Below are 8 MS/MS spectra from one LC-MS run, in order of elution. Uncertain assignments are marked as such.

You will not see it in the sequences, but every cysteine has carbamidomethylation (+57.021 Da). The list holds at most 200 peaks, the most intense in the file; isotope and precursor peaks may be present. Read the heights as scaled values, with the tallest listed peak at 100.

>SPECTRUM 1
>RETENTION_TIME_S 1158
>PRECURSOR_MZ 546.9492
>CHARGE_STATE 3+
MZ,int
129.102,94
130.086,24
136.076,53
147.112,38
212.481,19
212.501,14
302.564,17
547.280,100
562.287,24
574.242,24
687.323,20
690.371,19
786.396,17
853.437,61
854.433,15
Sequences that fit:
1. KDQSDLVYKNETAK: 90%
Theoretical neutral mass: 1637.8261 Da; Precursor error: -0.2 ppm; Intensity explained: 72%; Bonds covered: 6 of 13
Marked peaks: 129.102 is y1-H2O+, 853.437 is y7+, 136.076 is imm Y, 147.112 is y1+, 562.287 is y5+, 574.242 is b5+, 130.086 is y1-NH3+, 687.323 is b6+, 690.371 is y6+, 786.396 is b7+, 854.433 is y7+ isotope

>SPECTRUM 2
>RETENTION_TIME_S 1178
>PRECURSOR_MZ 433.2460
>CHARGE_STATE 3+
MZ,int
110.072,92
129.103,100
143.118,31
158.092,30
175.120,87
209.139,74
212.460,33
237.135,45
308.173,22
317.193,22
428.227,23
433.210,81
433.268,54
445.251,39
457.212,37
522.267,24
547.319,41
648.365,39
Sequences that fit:
1. HVAVDKTGTLTR: 99%
Theoretical neutral mass: 1296.7150 Da; Precursor error: +0.9 ppm; Intensity explained: 52%; Bonds covered: 6 of 11
Marked peaks: 110.072 is imm H, 175.120 is y1+, 209.139 is a2+, 237.135 is b2+, 547.319 is y5+, 648.365 is y6+, 158.092 is y1-NH3+, 522.267 is b5+, 308.173 is b3+

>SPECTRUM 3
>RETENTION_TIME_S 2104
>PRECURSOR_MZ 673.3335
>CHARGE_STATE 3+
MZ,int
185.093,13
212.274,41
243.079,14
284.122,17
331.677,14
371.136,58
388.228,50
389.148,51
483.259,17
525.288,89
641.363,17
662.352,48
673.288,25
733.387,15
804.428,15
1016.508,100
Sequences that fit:
1. EMQIKDGSIPDAAHHAAAR: 90%
Theoretical neutral mass: 2016.9800 Da; Precursor error: -0.6 ppm; Intensity explained: 81%; Bonds covered: 7 of 18
Marked peaks: 1016.508 is y10+, 525.288 is y5+, 371.136 is b3-H2O+, 389.148 is b3+, 388.228 is y4+, 662.352 is y6+, 284.122 is int(PDA), 804.428 is y8+, 733.387 is y7+, 331.677 is y6++, 243.079 is b2-H2O+

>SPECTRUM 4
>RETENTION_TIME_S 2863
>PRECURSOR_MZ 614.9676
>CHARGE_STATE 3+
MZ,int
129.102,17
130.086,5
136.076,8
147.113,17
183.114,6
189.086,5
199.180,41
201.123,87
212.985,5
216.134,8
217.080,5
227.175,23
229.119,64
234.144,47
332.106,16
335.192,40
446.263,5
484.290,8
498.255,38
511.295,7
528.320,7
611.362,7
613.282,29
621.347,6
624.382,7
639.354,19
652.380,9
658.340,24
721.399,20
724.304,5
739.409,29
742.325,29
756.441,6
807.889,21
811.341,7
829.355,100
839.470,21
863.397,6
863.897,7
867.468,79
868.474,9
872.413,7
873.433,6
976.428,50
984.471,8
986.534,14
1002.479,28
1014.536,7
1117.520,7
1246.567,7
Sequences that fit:
1. VEVRPASQFSEDYTSK: 99%
Theoretical neutral mass: 1841.8796 Da; Precursor error: +0.8 ppm; Intensity explained: 77%; Bonds covered: 13 of 15
Marked peaks: 829.355 is y7+, 201.123 is a2+, 867.468 is b8+, 229.119 is b2+, 976.428 is y8+, 234.144 is y2+, 335.192 is y3+, 498.255 is y4+, 739.409 is b7+, 613.282 is y5+, 742.325 is y6+, 839.470 is a8+, 807.889 is y14++, 721.399 is b7-H2O+, 147.113 is y1+, 129.102 is y1-H2O+, 332.106 is int(SED), 652.380 is b6+, 868.474 is b8+ isotope, 136.076 is imm Y, 216.134 is y2-H2O+, 484.290 is b4+, 1014.536 is b9+, 863.897 is y15-NH3++, 872.413 is y15++, 811.341 is y7-H2O+, 624.382 is a6+, 217.080 is int(SE), 189.086 is int(TS), 130.086 is y1-NH3+

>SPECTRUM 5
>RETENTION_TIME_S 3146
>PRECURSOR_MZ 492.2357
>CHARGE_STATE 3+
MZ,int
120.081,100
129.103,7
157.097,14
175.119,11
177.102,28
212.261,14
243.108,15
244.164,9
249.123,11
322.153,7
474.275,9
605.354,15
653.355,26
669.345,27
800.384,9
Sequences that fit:
1. VGFEGGQMPLHM[+15.9949]R: 80%
2. VGFEGGQM[+15.9949]PLHMR: 5%
These differ only in where the modification sits.
Marked peaks for the leading candidate: 120.081 is imm F, 669.345 is y5+, 243.108 is int(GGQ), 157.097 is b2+, 175.119 is y1+, 800.384 is y6+, 322.153 is y2+, 129.103 is a2+

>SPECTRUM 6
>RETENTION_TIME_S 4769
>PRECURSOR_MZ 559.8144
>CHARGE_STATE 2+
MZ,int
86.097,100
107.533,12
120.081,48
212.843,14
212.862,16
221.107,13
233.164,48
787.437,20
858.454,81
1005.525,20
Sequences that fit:
1. IFADDVVALR: 90%
Theoretical neutral mass: 1117.6132 Da; Precursor error: +1.0 ppm; Intensity explained: 85%; Bonds covered: 3 of 9
Marked peaks: 86.097 is imm L/I, 858.454 is y8+, 233.164 is a2+, 120.081 is imm F, 1005.525 is y9+, 787.437 is y7+

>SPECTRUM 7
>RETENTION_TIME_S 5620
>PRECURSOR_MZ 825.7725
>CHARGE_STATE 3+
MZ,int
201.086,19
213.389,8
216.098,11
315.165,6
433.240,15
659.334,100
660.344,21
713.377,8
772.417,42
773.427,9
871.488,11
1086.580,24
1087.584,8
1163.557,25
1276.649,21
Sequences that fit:
1. EALSYAVDKDALISQVLPEGTQK: 90%
Theoretical neutral mass: 2474.2904 Da; Precursor error: +2.1 ppm; Intensity explained: 89%; Bonds covered: 8 of 22
Marked peaks: 659.334 is y6+, 772.417 is y7+, 1163.557 is b11+, 1086.580 is y10+, 1276.649 is b12+, 201.086 is b2+, 433.240 is y4+, 216.098 is int(SQ), 871.488 is y8+, 773.427 is y7+ isotope, 1087.584 is y10+ isotope, 315.165 is int(KDA)

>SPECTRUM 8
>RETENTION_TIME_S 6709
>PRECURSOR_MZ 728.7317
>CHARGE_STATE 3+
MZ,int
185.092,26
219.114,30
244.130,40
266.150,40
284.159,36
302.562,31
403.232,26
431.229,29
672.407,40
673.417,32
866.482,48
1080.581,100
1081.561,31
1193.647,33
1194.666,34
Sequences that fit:
1. SGVFAVPSVFIVDGHPLSSLR: 90%
Theoretical neutral mass: 2183.1739 Da; Precursor error: -0.3 ppm; Intensity explained: 79%; Bonds covered: 5 of 20
Marked peaks: 1080.581 is y10+, 866.482 is y8+, 244.130 is b3+, 672.407 is y6+, 266.150 is int(VPS-H2O), 284.159 is int(VPS), 1193.647 is y11+, 673.417 is y6+ isotope, 219.114 is int(FA), 431.229 is int(PSVF), 185.092 is int(PS)

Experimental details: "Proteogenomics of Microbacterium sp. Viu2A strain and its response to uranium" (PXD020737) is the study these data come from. The biological material was derived from Microbacterium sp. Shotgun proteomics of the bacterium Microbacterium sp. Viu2A exposed to 10 µM uranyl nitrate versus an unexposed control. Cells were sampled 30 min, 4 h and 24 h after exposure, and proteins were identified against a database derived from the strain's complete genome. The sample: strain: Viu2A. Proteolysis was carried out with trypsin. Mass spectrometer used: Q Exactive HF.